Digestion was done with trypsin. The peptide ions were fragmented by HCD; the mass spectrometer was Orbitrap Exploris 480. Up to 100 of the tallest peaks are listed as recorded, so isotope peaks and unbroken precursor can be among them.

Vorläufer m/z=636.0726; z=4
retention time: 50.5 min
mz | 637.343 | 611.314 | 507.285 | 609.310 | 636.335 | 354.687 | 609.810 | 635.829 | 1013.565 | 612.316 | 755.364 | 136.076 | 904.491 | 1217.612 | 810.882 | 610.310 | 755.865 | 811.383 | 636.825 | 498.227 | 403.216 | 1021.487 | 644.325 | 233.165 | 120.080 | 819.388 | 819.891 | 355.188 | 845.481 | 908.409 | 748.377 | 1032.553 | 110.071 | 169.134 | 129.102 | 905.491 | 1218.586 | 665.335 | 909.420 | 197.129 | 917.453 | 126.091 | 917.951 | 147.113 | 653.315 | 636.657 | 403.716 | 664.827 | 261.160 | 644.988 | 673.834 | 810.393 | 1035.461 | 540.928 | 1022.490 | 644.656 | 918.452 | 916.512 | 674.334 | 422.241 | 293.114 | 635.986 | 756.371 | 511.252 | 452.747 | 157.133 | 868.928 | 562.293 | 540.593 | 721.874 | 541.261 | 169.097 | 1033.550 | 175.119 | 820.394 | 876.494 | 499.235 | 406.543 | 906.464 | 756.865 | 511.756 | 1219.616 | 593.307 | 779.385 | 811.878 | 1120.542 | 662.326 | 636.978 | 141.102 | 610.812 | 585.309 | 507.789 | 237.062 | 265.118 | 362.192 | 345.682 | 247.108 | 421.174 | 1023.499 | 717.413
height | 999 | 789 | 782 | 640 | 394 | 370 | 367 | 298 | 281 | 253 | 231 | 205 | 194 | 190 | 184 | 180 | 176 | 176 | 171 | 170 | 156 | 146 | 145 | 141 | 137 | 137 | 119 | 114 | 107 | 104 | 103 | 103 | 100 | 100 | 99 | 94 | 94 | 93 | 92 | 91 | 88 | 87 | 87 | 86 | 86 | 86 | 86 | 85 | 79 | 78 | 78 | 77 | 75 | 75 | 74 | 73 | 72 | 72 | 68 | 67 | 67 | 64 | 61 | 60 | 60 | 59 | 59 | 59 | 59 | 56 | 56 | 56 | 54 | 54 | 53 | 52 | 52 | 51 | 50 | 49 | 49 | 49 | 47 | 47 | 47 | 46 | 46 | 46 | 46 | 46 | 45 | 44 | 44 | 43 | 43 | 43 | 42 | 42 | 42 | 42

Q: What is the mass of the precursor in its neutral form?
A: That works out to 2540.261 Da: (m/z − 1.00728) × 4.

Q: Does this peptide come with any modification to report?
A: Yes, the following: carbamidomethylation on C15 and carbamidomethylation on C20.

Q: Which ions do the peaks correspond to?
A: 147.113: y1 +K, 748.377: y6, 908.409: y7 +C[Carbamidomethyl], 1021.487: y8 +L, 511.252: y8^2, 1217.612: y10 +PV, 609.310: y10^2, 406.543: y10^3, 673.834: y11^2 +E, 755.364: y12^2 +Y, 819.388: y13^2 +Q, 868.928: y14^2 +V, 917.453: y15^2 +P, 644.325: y16^3 +P, 498.227: b4, 611.314: b5 +L, 354.687: b6^2 +P, 403.216: b7^2 +P, 904.491: b8 +V, 452.747: b8^2, 1032.553: b9 +Q, 129.102: y1-H2O, 664.827: y11-H2O^2, 810.393: y13-H2O^2, 810.882: y13-NH3^2, 593.307: b5-H2O, 345.682: b6-H2O^2, 876.494: a8, 169.134: internal-PV-CO, 197.129: internal-PV, 265.118: internal-YE-CO, 293.114: internal-YE, 421.174: internal-QYE, 422.241: internal-PPVQ, 136.076: imm Y, 355.188: b6^2 M+1, 403.716: b7^2 M+1, 499.235: b4 M+1, 511.756: y8^2 M+1, 609.810: y10^2 M+1, 610.310: y10^2 M+2, 610.812: y10^2 M+3, 612.316: b5 M+1, 644.656: y16^3 M+1, 644.988: y16^3 M+2, 674.334: y11^2 M+1, 755.865: y12^2 M+1, 756.371: y12^2 M+2, 811.383: y13-NH3^2 M+1, 811.878: y13-NH3^2 M+2, 819.891: y13^2 M+1, 820.394: y13^2 M+2, 905.491: b8 M+1, 909.420: y7 M+1, 917.951: y15^2 M+1, 918.452: y15^2 M+2, 1022.490: y8 M+1, 1023.499: y8 M+2, 1033.550: b9 M+1

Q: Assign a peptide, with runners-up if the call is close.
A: ERPDLPPVQYEPVLC[Carbamidomethyl]SRPTC[Carbamidomethyl]K (99%)